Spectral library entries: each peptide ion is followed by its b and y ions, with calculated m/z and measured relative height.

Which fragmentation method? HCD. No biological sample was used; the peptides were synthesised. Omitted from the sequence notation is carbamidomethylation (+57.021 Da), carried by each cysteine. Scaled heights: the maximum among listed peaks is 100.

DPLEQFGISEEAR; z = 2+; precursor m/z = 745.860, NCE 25
[
175.119	6 y1+
213.087	23 b2+
246.156	13 y2+
326.171	45 b3+
375.199	9 y3+
455.214	64 b4+
504.241	10 y4+
518.757	5 y9++
583.272	46 b5+
583.278	46 y10++
591.273	61 y5+
639.820	7 y11++
688.346	22 y12++
704.357	15 y6+
730.341	41 b6+
761.379	100 y7+
787.362	13 b7+
900.446	20 b8+
908.447	92 y8+
987.478	4 b9+
1036.506	93 y9+
1116.521	1 b10+
1165.548	70 y10+
1245.563	2 b11+
1278.632	14 y11+
1316.600	1 b12+
]

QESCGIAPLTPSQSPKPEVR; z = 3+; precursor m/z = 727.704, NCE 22
[
175.119	1 y1+
258.108	14 b2+
274.187	7 y2+
345.140	5 b3+
500.283	1 y4+
505.171	3 b4+
562.193	2 b5+
562.807	14 y10++
613.330	9 y11++
669.872	1 y12++
675.277	8 b6+
718.399	100 y13++
725.430	1 y6+
746.314	8 b7+
753.917	93 y14++
810.459	9 y15++
838.970	19 y16++
918.985	7 y17++
954.462	3 b18++
956.451	1 b9+
962.501	19 y18++
1057.498	1 b10+
1124.606	3 y10+
]

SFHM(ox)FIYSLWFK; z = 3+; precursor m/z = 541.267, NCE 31
[
147.113	58 y1+
294.181	74 y2+
333.639	10 b5++
372.167	16 b3+
480.261	52 y3+
519.202	39 b4+
593.345	31 y4+
666.270	88 b5+
680.377	88 y5+
779.354	38 b6+
843.440	100 y6+
1029.450	5 b8+
]

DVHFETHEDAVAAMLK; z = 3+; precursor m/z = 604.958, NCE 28
[
147.113	71 y1+
215.103	58 b2+
260.197	33 y2+
352.162	48 b3+
391.237	7 y3+
433.693	23 b7++
498.215	32 b8++
533.312	29 y5+
542.776	14 y10++
555.728	40 b9++
591.247	38 b10++
593.300	48 y11++
628.273	13 b5+
632.380	13 y6+
640.781	34 b11++
657.822	16 y12++
676.299	79 b12++
703.417	27 y7+
711.818	77 b13++
729.320	11 b6+
731.356	100 y13++
799.885	54 y14++
818.444	40 y8+
947.487	34 y9+
]

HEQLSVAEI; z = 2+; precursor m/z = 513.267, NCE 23
[
132.102	54 y1+
261.145	15 y2+
298.145	3 b5++
332.182	9 y3+
347.680	9 b6++
383.198	32 b7++
395.167	5 b3+
431.250	4 y4+
447.719	11 b8++
508.251	9 b4+
595.283	18 b5+
694.352	59 b6+
765.389	94 b7+
894.432	100 b8+
]

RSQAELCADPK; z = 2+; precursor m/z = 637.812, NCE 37
[
147.113	18 y1+
244.166	100 y2+
286.643	1 b5++
343.185	1 b6++
359.193	1 y3+
372.199	1 b3+
423.200	1 b7++
430.230	1 y4+
443.236	2 b4+
572.279	11 b5+
590.260	1 y5+
685.363	6 b6+
832.387	1 y7+
845.393	3 b7+
903.424	1 y8+
916.431	4 b8+
1031.458	78 b9+
1118.515	1 y10+
]